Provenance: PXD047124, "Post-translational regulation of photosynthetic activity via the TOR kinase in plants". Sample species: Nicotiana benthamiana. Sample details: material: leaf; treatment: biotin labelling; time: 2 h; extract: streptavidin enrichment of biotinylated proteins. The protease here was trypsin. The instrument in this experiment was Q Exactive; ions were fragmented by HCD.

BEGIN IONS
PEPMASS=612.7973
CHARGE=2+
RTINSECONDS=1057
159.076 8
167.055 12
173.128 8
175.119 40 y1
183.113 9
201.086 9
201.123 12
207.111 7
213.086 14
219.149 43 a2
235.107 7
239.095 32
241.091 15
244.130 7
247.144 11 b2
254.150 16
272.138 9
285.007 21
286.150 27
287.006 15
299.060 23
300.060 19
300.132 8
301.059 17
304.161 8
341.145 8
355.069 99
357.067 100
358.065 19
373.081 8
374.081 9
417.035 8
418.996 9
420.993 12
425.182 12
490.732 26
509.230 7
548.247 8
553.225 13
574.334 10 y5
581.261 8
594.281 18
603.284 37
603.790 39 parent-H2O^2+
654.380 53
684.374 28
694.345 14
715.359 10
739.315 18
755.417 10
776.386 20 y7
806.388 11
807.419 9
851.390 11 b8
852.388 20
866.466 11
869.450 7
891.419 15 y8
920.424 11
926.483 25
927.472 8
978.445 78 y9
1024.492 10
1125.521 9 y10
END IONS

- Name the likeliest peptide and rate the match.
  VFSDSDSIQAR - very strong

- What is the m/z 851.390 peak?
  That's b8 at m/z 851.390, in other words the first 8 residues (VFSDSDSI), charge 1+.

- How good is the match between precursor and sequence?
  The error is +1.5 ppm, given a calculated m/z of 612.7964.